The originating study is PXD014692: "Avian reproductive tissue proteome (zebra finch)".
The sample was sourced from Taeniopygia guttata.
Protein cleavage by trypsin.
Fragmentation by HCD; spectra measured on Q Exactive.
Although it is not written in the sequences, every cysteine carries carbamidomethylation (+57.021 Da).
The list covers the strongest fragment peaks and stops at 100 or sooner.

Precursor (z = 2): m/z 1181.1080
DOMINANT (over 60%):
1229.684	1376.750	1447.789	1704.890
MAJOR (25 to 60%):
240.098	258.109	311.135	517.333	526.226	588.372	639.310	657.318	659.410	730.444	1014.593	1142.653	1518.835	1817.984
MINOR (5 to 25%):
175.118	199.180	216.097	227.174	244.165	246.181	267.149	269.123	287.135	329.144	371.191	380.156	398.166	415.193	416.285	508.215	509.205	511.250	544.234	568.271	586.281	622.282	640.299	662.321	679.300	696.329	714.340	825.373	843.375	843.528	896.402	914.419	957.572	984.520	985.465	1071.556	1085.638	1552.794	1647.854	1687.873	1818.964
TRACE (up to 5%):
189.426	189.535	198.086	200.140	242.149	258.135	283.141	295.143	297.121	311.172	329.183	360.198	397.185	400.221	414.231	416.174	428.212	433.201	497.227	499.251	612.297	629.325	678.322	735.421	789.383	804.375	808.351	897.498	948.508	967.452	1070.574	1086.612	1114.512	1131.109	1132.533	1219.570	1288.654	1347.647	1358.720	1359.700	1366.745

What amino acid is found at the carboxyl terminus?
K (lysine).

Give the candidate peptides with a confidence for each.
EQASQLGEAAFSGAGNIAAATGLVK - secure

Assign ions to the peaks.
y2 at 246.18, y4 at 416.29, y5 at 517.33, y6 at 588.37, y7 at 659.41, y8 at 730.44, y9 at 843.53, y10 at 957.57, y11 at 1014.59, y12 at 1085.64, y13 at 1142.65, y14 at 1229.68, y15 at 1376.75, y16 at 1447.79, y17 at 1518.84, y18 at 1647.85, y19 at 1704.89, y20 at 1817.98, b2 at 258.11, b3 at 329.14, b4 at 416.17, b5 at 544.23, b6 at 657.32, b7 at 714.34, b8 at 843.38, b9 at 914.42, b10 at 985.47, b11 at 1132.53, b12 at 1219.57, y19-NH3 at 1687.87, b2-H2O at 240.10, b3-H2O at 311.14, b4-H2O at 398.17, b5-H2O at 526.23, b6-H2O at 639.31, b6-NH3 at 640.30, b7-H2O at 696.33, b8-H2O at 825.37, b9-H2O at 896.40, b10-H2O at 967.45, b11-H2O at 1114.51, a6 at 629.33, internal SQ-H2O at 198.09, internal SQ at 216.10, internal QL at 242.15, internal QAS-H2O at 269.12, internal QAS at 287.14, internal SQL-H2O at 311.17, internal SQL at 329.18, internal LGEA at 371.19, internal ASQL at 400.22, internal QASQ at 415.19, internal QLGE at 428.21

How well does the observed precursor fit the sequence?
Taking 1181.1059 as the calculated m/z, the error equals +1.8 ppm.